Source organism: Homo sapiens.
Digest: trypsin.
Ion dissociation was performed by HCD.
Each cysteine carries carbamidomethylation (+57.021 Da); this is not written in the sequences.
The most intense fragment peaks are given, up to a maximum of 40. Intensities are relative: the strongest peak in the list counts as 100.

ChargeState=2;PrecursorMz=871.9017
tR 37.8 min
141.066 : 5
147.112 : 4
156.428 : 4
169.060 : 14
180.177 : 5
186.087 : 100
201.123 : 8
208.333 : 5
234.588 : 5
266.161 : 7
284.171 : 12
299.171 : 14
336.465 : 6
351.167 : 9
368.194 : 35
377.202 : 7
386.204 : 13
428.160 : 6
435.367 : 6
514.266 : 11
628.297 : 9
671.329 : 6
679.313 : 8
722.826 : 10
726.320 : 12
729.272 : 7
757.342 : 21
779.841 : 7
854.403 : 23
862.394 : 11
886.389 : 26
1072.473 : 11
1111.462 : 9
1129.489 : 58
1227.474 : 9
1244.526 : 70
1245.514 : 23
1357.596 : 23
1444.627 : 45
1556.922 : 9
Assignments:
y1 +K 147.112
y3 +TE 377.202
y4 +H 514.266
y5 +N 628.297
y6 +E 757.342
y7 +E 886.389
y8 +W 1072.473
y9 +G 1129.489
y10 +D 1244.526
y11 +L 1357.596
y11^2 679.313
y12 +S 1444.627
y12^2 722.826
b2 +AN 186.087
b3 +I 299.171
b4 +S 386.204
b7 +LDG 671.329
y9-H2O 1111.462
y10-NH3 1227.474
b2-NH3 169.060
b4-H2O 368.194
IS internal 201.123
Peptide call: ANISLDGWEENHTEK
Match confidence: firm, 99%
Elemental formula: C74H111N21O28
Calculated mass: 1741.7907 Da
Mass error: -1.1 ppm
Bond coverage: 12 of 14
Protein's organism: Homo sapiens
Stretches of unproven order: A1-N2, T13-E14